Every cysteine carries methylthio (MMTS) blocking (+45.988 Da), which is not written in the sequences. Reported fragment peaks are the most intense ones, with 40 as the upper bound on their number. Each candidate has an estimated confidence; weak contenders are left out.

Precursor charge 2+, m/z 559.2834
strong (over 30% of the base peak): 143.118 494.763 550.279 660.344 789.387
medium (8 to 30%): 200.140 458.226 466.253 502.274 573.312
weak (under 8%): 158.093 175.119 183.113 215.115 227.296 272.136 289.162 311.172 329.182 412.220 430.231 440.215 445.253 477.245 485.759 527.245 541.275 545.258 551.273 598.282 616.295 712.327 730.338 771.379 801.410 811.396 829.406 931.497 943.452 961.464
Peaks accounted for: 175.119 y1 +R, 289.162 y3 +GG, 445.253 y5 +GV, 502.274 y6 +G, 573.312 y7 +A, 660.344 y8 +S, 789.387 y9 +E, 931.497 y10 +K[+14.0157], 466.253 y10++, 494.763 y11++ +G, 329.182 b3 +EGK[+14.0157], 458.226 b4 +E, 545.258 b5 +S, 616.295 b6 +A, 730.338 b8 +GG, 829.406 b9 +V, 943.452 b11 +GG, 158.093 y1-NH3, 215.115 y2-NH3, 272.136 y3-NH3, 771.379 y9-H2O, 485.759 y11-H2O++, 311.172 b3-H2O, 440.215 b4-H2O, 527.245 b5-H2O, 598.282 b6-H2O, 712.327 b8-H2O, 811.396 b9-H2O, 430.231 a4, 801.410 a9, 550.279 prec-H2O++, 200.140 internal GK[+14.0157]
Rank 1: EGK[+14.0157]ESAGGVGGR (0.90)
Calculated monoisotopic mass: 1116.5523 Da
Share of listed intensity explained: 86%
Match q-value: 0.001
Precursor neutral mass: 1116.552 Da
Order not fixed by the main ion series: none

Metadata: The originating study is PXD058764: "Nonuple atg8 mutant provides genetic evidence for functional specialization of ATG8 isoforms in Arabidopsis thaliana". Sample origin: Arabidopsis thaliana. Sample conditions: strain: Col-0; material: seedlings, 7-day-old; extract: streptavidin pull-down of biotinylated proteins, on-bead trypsin digest. The protease here was trypsin. Note that the data were acquired on Orbitrap Exploris 480 with HCD fragmentation.